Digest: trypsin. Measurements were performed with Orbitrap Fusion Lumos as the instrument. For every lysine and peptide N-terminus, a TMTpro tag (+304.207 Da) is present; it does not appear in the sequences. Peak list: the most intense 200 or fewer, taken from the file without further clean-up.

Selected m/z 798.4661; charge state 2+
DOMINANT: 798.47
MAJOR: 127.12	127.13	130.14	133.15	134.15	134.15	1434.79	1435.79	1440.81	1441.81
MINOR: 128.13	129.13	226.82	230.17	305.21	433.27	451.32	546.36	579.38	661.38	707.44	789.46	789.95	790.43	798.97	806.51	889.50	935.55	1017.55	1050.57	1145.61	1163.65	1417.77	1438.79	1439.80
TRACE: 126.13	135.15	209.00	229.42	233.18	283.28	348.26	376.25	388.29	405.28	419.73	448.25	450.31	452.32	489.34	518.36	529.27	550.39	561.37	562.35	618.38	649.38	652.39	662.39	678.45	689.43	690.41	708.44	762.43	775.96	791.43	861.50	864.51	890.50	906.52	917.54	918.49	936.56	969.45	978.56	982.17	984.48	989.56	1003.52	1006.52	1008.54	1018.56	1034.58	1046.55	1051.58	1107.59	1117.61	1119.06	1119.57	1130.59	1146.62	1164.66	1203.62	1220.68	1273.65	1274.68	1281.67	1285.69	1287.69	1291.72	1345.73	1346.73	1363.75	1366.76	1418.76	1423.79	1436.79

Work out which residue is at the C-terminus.
It is lysine (K).

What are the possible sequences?
QLDEVQQK
Probability: 0.99
Alternatives: nothing close

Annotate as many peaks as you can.
reporter ion at 126.13, reporter ion at 127.12, reporter ion at 127.13, reporter ion at 128.13, reporter ion at 129.13, reporter ion at 130.14, reporter ion at 133.15, reporter ion at 134.15, reporter ion at 134.15, reporter ion at 135.15, intact tag at 305.21, a1 at 405.28, b1 at 433.27, y1 at 451.32, y1 isotope at 452.32, a2 at 518.36, b2 at 546.36, y2-H2O at 561.37, y2-NH3 at 562.35, y2 at 579.38, b3 at 661.38, b3 isotope at 662.39, y3-H2O at 689.43, y3-NH3 at 690.41, y3 at 707.44, y3 isotope at 708.44, a4 at 762.43, p-H2O++ at 789.46, p-NH3++ at 789.95, b4 at 790.43, b4 isotope at 791.43, p++ at 798.47, p++ isotope at 798.97, y4 at 806.51, a5 at 861.50, b5 at 889.50, b5 isotope at 890.50, y5-H2O at 917.54, y5 at 935.55, y5 isotope at 936.56, a6 at 989.56, b6 at 1017.55, b6 isotope at 1018.56, y6 at 1050.57, y6 isotope at 1051.58, a7 at 1117.61, b7 at 1145.61, b7 isotope at 1146.62, y7 at 1163.65, y7 isotope at 1164.66

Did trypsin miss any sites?
None.

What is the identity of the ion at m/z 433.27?
For m/z 433.27, the assignment is b1: the first residue (Q), charge 1+.

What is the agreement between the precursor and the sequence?
The calculated m/z comes out at 798.4661, for an error of +0.1 ppm.

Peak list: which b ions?
b1, b2, b3, b4, b5, b6 and b7.